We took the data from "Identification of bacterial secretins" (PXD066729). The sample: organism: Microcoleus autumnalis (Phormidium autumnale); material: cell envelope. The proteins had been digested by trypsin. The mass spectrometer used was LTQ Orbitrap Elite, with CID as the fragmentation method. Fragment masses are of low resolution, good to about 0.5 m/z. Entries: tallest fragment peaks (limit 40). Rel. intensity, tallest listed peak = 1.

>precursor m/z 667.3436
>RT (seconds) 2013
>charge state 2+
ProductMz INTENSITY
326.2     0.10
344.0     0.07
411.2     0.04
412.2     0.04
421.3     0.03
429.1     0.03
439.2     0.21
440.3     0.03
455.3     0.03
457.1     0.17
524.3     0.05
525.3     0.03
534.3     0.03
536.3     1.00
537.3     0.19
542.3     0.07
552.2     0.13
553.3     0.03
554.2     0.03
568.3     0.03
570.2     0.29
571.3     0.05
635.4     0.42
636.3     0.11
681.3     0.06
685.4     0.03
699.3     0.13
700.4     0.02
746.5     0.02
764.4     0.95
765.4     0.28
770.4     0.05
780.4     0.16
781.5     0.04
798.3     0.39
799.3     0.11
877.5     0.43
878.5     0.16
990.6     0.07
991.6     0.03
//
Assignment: GGGGDLIEVPTYR
Chance of being right: 99%
Modified residues: none
Elemental formula: C58H92N16O20
Precursor mass error: +3.9 ppm
Share of listed intensity explained: 94%
Cleavages seen: 6 of 12
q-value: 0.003
Observed mass: 1332.673 Da
Cleavage: one end was not made by the enzyme
Order not fixed by the main ion series: G1-D5, T11-R13
What each peak is: 326.2: b5-H2O | 344.0: b5 | 421.3: y3-H2O | 429.1: a6 | 439.2: y3 | 440.3: y3 iso1 | 457.1: b6 | 536.3: y4 | 537.3: y4 iso1 | 542.3: a7 | 552.2: b7-H2O | 570.2: b7 | 571.3: b7 iso1 | 635.4: y5 | 636.3: y5 iso1 | 681.3: b8-H2O | 699.3: b8 | 700.4: b8 iso1 | 764.4: y6 | 765.4: y6 iso1 | 770.4: a9 | 780.4: b9-H2O | 781.5: b9-H2O iso1 | 798.3: b9 | 799.3: b9 iso1 | 877.5: y7 | 878.5: y7 iso1 | 990.6: y8 | 991.6: y8 iso1